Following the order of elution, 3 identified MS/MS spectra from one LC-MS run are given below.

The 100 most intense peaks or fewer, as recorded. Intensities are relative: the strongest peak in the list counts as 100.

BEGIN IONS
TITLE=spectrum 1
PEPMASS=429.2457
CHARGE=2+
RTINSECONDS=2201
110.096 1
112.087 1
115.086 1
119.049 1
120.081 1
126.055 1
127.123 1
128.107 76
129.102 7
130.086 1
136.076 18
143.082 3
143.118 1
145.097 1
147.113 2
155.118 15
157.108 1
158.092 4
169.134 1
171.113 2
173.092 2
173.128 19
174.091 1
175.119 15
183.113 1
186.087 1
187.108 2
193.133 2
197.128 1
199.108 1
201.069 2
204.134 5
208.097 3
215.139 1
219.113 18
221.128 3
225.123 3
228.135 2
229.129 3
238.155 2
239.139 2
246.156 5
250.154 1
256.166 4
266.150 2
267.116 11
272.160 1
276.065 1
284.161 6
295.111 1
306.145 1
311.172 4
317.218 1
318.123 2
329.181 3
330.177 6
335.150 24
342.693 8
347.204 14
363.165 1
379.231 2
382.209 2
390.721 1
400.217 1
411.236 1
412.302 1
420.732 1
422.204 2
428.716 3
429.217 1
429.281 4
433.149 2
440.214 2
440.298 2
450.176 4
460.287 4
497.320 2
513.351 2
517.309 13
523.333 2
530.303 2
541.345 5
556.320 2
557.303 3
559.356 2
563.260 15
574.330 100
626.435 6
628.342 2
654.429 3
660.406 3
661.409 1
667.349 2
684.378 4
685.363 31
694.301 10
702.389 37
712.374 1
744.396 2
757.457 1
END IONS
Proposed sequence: [Acetyl]-LQGGLTAR
Confidence in the match: almost certain
Molecular formula: C36H64N12O12
Protein: Galectin-4 (LGALS4, P56470)
Measured neutral mass: 856.477 Da
Assigned peaks:
y1: 175.119
y2: 246.156
y3: 347.204
y4: 460.287
y5: 517.309
y6: 574.330
y7: 702.389
b2: 284.161
y1-H2O: 157.108
y1-NH3: 158.092
y2-NH3: 229.129
y3-NH3: 330.177
y5-H2O^2: 250.154
y6-H2O: 556.320
y6-NH3: 557.303
y7-H2O: 684.378
y7-NH3: 685.363
y7-H2O^2: 342.693
b2-H2O: 266.150
a1: 128.107
a2: 256.166
prec-NH3^2: 420.732
int(GL-CO): 143.118
int(TA-CO): 145.097
int(GL): 171.113
int(TA): 173.092
int(QG): 186.087
int(LT-H2O): 197.128
int(LT): 215.139
int(GGL): 228.135
int(GLT): 272.160
int(GGLT): 329.181
Imm-R-NH3: 112.087

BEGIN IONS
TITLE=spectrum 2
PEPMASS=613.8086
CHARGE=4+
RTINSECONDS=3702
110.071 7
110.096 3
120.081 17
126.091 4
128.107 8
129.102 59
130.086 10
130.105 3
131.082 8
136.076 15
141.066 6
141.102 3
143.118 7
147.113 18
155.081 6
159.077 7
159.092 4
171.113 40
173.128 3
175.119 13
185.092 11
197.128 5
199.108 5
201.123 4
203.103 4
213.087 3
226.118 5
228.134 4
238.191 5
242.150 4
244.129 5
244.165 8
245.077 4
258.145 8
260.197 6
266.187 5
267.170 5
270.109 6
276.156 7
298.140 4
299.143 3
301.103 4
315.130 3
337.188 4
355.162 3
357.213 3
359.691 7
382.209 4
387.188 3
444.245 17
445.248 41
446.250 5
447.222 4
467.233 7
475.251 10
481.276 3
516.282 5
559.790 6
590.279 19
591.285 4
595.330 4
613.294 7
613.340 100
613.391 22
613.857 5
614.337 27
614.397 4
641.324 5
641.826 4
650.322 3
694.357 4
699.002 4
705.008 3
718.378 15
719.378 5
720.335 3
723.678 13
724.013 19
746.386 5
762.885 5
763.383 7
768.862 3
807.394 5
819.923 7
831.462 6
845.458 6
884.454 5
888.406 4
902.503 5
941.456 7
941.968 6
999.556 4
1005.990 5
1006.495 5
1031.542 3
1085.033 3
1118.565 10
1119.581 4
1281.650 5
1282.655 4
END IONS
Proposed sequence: [Acetyl]-LKGTEDELDKYSEALKDAQEK
Confidence in the match: almost certain
Molecular formula: C105H170N26O41
Measured neutral mass: 2451.205 Da
Assigned peaks:
y1: 147.113
y2: 276.156
y4: 475.251
y5: 590.279
y6: 718.378
y6^2: 359.691
y7: 831.462
y8: 902.503
y9: 1031.542
y9^2: 516.282
y10: 1118.565
y10^2: 559.790
y11: 1281.650
y11^2: 641.324
y13^2: 762.885
y16^2: 941.456
y17^2: 1005.990
y19^2: 1085.033
y19^3: 723.678
b3^2: 171.113
y1-H2O: 129.102
y1-NH3: 130.086
y2-H2O: 258.145
y3-NH3: 387.188
b2-H2O: 266.187
b2-NH3: 267.170
a1: 128.107
int(DAQ): 315.130
int(LDK): 357.213
Imm-Y: 136.076
y1-H2O iso1: 130.105
y5 iso1: 591.285
y11^2 iso1: 641.826
y6 iso1: 719.378
y19^3 iso1: 724.013
y13^2 iso1: 763.383
y17^2 iso1: 1006.495
y11 iso1: 1282.655

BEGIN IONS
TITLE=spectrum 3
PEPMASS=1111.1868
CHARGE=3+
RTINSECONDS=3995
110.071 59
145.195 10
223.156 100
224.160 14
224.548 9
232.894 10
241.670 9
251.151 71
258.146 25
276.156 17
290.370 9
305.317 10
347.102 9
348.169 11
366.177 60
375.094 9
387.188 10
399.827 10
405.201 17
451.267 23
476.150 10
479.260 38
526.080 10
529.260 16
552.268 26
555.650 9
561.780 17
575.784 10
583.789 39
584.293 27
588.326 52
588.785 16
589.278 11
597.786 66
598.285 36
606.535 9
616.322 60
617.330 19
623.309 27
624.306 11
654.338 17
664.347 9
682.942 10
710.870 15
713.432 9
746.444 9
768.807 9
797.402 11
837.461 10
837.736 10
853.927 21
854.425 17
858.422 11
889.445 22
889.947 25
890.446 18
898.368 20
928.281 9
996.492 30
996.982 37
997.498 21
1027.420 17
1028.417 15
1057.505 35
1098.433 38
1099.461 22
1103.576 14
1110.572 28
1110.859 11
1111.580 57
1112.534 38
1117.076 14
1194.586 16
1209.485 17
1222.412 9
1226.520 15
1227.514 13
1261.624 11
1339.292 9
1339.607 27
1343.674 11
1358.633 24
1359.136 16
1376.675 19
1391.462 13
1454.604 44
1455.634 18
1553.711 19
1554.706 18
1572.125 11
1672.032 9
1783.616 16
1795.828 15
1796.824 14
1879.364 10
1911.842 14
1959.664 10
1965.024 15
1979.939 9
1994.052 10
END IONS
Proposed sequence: HIDIHPENTHILDGNAVDLQAEC[Carbamidomethyl]DAFEEK isolated at M+1
Confidence in the match: highly likely
Molecular formula: C142H216N40O51S
Protein: Glucosamine-6-phosphate deaminase 1 (GNPDA1, P46926)
Measured neutral mass: 3330.539 Da (M+1 peak)
Assigned peaks:
y2: 276.156
y3: 405.201
y4: 552.268
y5: 623.309
y7: 898.368
y8: 1027.420
y9: 1098.433
y10: 1226.520
y11: 1339.607
y12: 1454.604
y13: 1553.711
b2: 251.151
b3: 366.177
b4: 479.260
b5: 616.322
b9: 1057.505
b9^2: 529.260
b10: 1194.586
b10^2: 597.786
b11^2: 654.338
b12^2: 710.870
b15^2: 853.927
b16^2: 889.445
b18^2: 996.492
b20^2: 1117.076
y2-H2O: 258.146
y3-H2O: 387.188
y10-NH3: 1209.485
b3-H2O: 348.169
b10-H2O^2: 588.785
b10-NH3^2: 589.278
a2: 223.156
a4: 451.267
a5: 588.326
prec^3: 1110.859
int(C[Carbamidomethyl]DA): 347.102
int(AEC[Carbamidomethyl]D): 476.150
Imm-H: 110.071
a2 iso1: 224.160
b10^2 iso1: 598.285
b5 iso1: 617.330
b15^2 iso1: 854.425
b16^2 iso1: 889.947
b16^2 iso2: 890.446
y8 iso1: 1028.417
y10 iso1: 1227.514
y13 iso1: 1554.706

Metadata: Organism(s): Homo sapiens. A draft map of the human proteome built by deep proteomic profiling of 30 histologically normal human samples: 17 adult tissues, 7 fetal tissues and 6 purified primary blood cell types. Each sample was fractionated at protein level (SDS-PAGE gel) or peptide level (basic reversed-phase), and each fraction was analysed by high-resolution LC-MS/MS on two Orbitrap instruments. Conditions of this sample: clinical group: histologically normal; time: adult; material: rectum; extract: SDS-PAGE gel protein fractionation; method: gel fractionation, LTQ Orbitrap Elite; fraction: 19. Protease for the digest: trypsin. Fragment ions were generated by HCD.